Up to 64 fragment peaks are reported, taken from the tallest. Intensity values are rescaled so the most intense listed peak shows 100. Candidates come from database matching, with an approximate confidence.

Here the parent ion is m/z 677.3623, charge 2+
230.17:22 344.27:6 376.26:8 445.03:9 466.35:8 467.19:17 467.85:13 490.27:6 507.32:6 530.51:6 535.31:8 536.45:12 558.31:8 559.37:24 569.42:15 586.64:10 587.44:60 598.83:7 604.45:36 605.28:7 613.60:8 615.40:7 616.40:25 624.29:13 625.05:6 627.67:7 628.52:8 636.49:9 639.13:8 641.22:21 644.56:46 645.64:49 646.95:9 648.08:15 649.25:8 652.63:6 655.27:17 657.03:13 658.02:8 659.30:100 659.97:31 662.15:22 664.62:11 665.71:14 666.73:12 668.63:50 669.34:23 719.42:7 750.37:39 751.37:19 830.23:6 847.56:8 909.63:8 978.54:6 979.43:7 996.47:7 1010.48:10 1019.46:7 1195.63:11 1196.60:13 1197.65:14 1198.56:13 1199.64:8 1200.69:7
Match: (tmt)-NYQDNNK(tmt) [confident]
PTMs: a TMT 6/10/11-plex tag on the N-terminus and a TMT 6/10/11-plex tag on K7
Share of listed intensity explained: 19%
Bonds covered: 5 of 6
From protein: Shugoshin 1 (SGO1, Q5FBB7)
Residues: 56-62
Protein's organism: Homo sapiens
Ions assigned:
parent-H2O^2	668.63
b(4)	750.37
y(3)	604.45
b(4) M+1	751.37
y(6)	1010.48
y(1)	376.26
y(4)	719.42
y(3) M+1	605.28
b(6)	978.54
b(1)	344.27
b(2)	507.32

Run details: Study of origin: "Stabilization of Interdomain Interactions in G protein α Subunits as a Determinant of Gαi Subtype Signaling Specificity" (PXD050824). This sample is of Homo sapiens origin. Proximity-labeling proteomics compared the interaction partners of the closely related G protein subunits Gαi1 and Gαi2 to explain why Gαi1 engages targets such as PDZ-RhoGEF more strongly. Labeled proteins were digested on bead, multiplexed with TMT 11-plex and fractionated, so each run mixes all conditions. Proteins were digested with trypsin. The instrument was Orbitrap Fusion, and the fragmentation method was CID. Fragment masses are of low resolution, good to about 0.5 m/z.